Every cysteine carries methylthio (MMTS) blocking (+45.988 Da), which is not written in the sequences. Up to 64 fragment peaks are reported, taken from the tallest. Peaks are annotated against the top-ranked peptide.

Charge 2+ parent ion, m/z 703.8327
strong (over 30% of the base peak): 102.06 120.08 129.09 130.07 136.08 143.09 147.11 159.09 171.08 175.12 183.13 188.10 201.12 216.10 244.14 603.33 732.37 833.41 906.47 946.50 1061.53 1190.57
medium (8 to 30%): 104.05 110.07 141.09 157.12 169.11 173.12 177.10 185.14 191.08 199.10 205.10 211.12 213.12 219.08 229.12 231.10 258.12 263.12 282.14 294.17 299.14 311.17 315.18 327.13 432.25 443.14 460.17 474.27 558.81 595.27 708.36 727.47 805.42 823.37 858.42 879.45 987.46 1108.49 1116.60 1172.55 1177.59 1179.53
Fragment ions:
175.12,y1 +R
603.33,y4 +EWL
732.37,y5 +E
833.41,y6 +T
946.50,y7 +L
1061.53,y8 +D
1190.57,y9 +E
216.10,b2 +NT
460.17,b4 +ED
1172.55,y9-H2O
327.13,b3-H2O
443.14,b4-NH3
188.10,a2
102.06,Imm-E
159.09,Imm-W
Assignment: NTEDLTEEWLR with an M+1 precursor (prob. 0.90)
Modifications: none
Calculated monoisotopic mass: 1404.6521 Da
Share of listed intensity explained: 35%
Backbone bonds with an ion: 7 of 10

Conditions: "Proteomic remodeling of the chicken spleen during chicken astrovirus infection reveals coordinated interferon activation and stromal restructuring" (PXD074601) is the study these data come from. Sample from Gallus gallus. Sample details: strain: specific-pathogen-free White Leghorn; material: spleen; time: 4 days post-infection. The enzyme used for digestion was trypsin. These spectra were measured on Q Exactive.